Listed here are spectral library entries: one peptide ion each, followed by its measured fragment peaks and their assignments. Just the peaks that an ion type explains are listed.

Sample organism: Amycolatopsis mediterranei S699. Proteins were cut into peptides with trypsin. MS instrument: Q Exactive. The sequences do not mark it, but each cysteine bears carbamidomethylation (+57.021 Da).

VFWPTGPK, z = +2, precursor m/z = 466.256
[70.07, 86] [P immonium]
[72.08, 999] [V immonium]
[84.08, 37] [K-NH3 immonium]
[120.08, 824] [F immonium]
[129.10, 67] [y1-H2O]
[147.11, 38] [y1]
[155.08, 13] [internal GP]
[159.09, 511] [W immonium]
[171.11, 27] [internal PT-CO]
[199.11, 10] [internal PT]
[219.15, 725] [a2]
[226.15, 38] [y2-H2O]
[244.16, 74] [y2]
[247.14, 163] [b2]
[284.14, 11] [internal WP]
[301.19, 195] [y3]
[306.16, 50] [internal FW-CO]
[334.15, 42] [internal FW]
[334.67, 37] [y6-NH3^2]
[384.22, 37] [y4-H2O]
[402.23, 98] [y4]
[481.28, 47] [y5-H2O]
[499.29, 525] [y5]
[667.35, 35] [y6-H2O]
[685.37, 247] [y6]
Est. probability: 99%

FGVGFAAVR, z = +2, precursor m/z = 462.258
[72.08, 867] [V immonium]
[120.08, 870] [F immonium]
[175.12, 233] [y1]
[177.10, 99] [a2]
[205.10, 326] [b2]
[416.26, 255] [y4]
[563.33, 216] [y5]
[620.35, 999] [y6]
[719.42, 192] [y7]
[776.44, 357] [y8]
Est. probability: 99%

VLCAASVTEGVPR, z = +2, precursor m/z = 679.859
[133.04, 475] [C(cam) immonium]
[143.08, 34] [internal AA]
[175.12, 178] [y1]
[185.16, 691] [a2]
[204.08, 192] [internal CA-CO]
[213.16, 375] [b2]
[232.07, 234] [internal CA]
[255.15, 47] [y2-NH3]
[258.14, 54] [internal ASV]
[272.17, 436] [y2]
[274.12, 37] [internal LC]
[303.11, 372] [internal CAA]
[345.16, 48] [internal LCA]
[373.19, 297] [b3]
[428.26, 270] [y4]
[444.23, 47] [b4]
[557.30, 151] [y5]
[564.78, 53] [y11-H2O^2]
[658.35, 645] [y6]
[757.42, 321] [y7]
[844.45, 956] [y8]
[915.49, 999] [y9]
[986.52, 854] [y10]
[1146.55, 776] [y11]
Est. probability: 99%

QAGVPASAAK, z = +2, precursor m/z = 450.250
[70.07, 116] [P immonium]
[72.08, 450] [V immonium]
[84.04, 102] [Q-NH3 immonium]
[84.08, 78] [K-NH3 immonium]
[101.07, 66] [a1]
[129.10, 392] [y1-H2O]
[130.09, 62] [y1-NH3]
[147.11, 129] [y1]
[169.10, 22] [internal PA]
[172.11, 100] [a2]
[182.09, 73] [b2-H2O]
[183.08, 70] [b2-NH3]
[200.10, 97] [b2]
[200.14, 18] [y2-H2O]
[218.15, 76] [y2]
[239.11, 21] [b3-H2O]
[256.13, 21] [internal PAS]
[257.12, 21] [b3]
[272.66, 207] [y6^2]
[289.19, 52] [y3]
[327.17, 80] [internal PASA]
[338.18, 123] [b4-H2O]
[339.17, 19] [b4-NH3]
[376.22, 84] [y4]
[398.20, 64] [internal PASAA]
[441.24, 470] [p-H2O^2]
[447.26, 77] [y5]
[506.27, 20] [b6-H2O]
[526.29, 46] [y6-H2O]
[544.31, 999] [y6]
[593.30, 29] [b7-H2O]
[664.34, 28] [b8-H2O]
[700.40, 155] [y8]
[771.42, 21] [y9]
Est. probability: 99%